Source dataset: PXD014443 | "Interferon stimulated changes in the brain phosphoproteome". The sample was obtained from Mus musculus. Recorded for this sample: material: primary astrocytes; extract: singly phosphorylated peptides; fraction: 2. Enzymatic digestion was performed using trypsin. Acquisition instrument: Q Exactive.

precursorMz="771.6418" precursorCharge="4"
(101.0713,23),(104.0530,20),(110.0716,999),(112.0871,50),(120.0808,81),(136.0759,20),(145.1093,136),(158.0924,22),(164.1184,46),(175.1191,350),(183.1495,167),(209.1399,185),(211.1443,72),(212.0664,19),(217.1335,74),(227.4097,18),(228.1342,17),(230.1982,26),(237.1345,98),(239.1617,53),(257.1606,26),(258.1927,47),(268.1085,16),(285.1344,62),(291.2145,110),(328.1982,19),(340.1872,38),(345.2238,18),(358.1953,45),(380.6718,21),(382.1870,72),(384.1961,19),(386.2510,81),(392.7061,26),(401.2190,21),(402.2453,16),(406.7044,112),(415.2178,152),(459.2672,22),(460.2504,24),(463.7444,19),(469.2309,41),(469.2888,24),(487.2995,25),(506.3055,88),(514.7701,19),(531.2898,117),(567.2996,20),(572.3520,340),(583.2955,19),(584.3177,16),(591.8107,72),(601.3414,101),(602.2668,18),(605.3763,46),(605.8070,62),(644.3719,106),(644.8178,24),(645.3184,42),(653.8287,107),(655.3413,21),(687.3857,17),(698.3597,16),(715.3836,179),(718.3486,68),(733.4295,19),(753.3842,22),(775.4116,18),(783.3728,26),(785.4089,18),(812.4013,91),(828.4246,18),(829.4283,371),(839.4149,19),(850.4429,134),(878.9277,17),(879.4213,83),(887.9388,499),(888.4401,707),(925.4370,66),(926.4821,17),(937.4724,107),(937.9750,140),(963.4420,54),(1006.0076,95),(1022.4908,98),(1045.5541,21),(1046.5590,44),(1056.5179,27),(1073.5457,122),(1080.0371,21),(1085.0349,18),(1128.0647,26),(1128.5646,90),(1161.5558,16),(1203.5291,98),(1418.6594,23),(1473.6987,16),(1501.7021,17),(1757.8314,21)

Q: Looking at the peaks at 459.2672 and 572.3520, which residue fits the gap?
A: The gap comes to 113.0848. The residue that fits is leucine or isoleucine (L/I), residue mass 113.0841.

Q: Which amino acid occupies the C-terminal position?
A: It is arginine (R).

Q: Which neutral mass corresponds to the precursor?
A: By the relation M = (m/z − 1.00728) × 4, M is 3082.538 Da.

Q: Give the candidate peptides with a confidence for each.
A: (itraq4)-IQTNNNPFHVPIEEQRGDYDLNAVR [0.99]

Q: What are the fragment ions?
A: {"y1 +R": 175.1191, "y3 +AV": 345.2238, "y4 +N": 459.2672, "y5 +L": 572.3520, "y7 +YD": 850.4429, "y9 +GD": 1022.4908, "y11 2+ +QR": 653.8287, "y12 2+ +E": 718.3486, "y14 2+ +IE": 839.4149, "y15 2+ +P": 887.9388, "y16 2+ +V": 937.4724, "y17 2+ +H": 1006.0076, "y19 2+ +PF": 1128.0647, "b1 +(itraq4)-I": 258.1927, "b2 +Q": 386.2510, "b3 +T": 487.2995, "b4 +N": 601.3414, "b5 +N": 715.3836, "b6 +N": 829.4283, "b7 +P": 926.4821, "b8 +F": 1073.5457, "b9 2+ +H": 605.8070, "b10 2+ +V": 655.3413, "y1-NH3": 158.0924, "y2-NH3": 257.1606, "y3-NH3": 328.1982, "y10-NH3": 1161.5558, "y11-H2O 2+": 644.8178, "y11-NH3 2+": 645.3184, "y12-NH3": 1418.6594, "y15-NH3": 1757.8314, "y15-H2O 2+": 878.9277, "y15-NH3 2+": 879.4213, "b3-H2O": 469.2888, "b4-NH3": 584.3177, "b5-NH3": 698.3597, "b6-NH3": 812.4013, "b8-NH3": 1056.5179, "a1": 230.1982, "a5": 687.3857, "a8": 1045.5541, "internal-PI-CO": 183.1495, "internal-HV-CO": 209.1399, "internal-PI": 211.1443, "internal-LN": 228.1342, "internal-HV": 237.1345, "internal-FH": 285.1344, "internal-PIE": 340.1872, "internal-PFH": 382.1870, "internal-PIEE": 469.2309, "internal-PIEEQR": 753.3842, "imm(Q)": 101.0713, "imm(H)": 110.0716, "imm(R-NH3)": 112.0871, "imm(F)": 120.0808, "imm(Y)": 136.0759, "tag ion": 145.1093, "y15 2+ isotope": 888.4401, "y16 2+ isotope": 937.9750}

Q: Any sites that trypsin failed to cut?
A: 1, namely after R16.